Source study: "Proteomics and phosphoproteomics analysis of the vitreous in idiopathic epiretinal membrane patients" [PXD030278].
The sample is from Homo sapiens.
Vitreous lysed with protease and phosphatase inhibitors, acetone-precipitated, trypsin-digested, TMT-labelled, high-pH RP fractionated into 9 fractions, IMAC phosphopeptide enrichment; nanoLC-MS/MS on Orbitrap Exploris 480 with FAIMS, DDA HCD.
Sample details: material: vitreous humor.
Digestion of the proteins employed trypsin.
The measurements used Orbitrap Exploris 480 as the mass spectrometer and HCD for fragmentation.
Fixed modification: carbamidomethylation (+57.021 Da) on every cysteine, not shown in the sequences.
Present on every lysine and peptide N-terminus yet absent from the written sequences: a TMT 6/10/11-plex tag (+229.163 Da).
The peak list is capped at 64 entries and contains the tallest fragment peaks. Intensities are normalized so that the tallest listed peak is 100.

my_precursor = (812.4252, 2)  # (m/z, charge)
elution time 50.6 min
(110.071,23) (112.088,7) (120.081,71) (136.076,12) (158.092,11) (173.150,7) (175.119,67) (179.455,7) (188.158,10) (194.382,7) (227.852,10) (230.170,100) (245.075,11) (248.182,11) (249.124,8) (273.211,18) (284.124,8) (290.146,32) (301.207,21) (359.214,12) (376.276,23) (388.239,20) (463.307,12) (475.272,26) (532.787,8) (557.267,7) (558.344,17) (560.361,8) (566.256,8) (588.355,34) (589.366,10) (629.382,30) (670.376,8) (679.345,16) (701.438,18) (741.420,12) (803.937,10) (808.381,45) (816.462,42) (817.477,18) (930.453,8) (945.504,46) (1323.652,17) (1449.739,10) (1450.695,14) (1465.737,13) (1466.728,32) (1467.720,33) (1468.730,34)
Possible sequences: {"ASSIIDELFQ(deam)DR": "98%"}
Modified residues: deamidation on Q10
Protein's organism: Homo sapiens
Explained peaks:
- tag ion, 230.170
- imm F, 120.081
- y1, 175.119
- b7, 945.504
- y6, 808.381
- b6, 816.462
- b4, 588.355
- y2, 290.146
- b3, 475.272
- b1, 301.207
- b2, 388.239
- a1, 273.211
- b5, 701.438
- y11, 1323.652
- y5, 679.345
- y1-NH3, 158.092
- internal DE, 245.075
- b11, 1449.739
- a4, 560.361
- y4, 566.256
- imm R-NH3, 112.088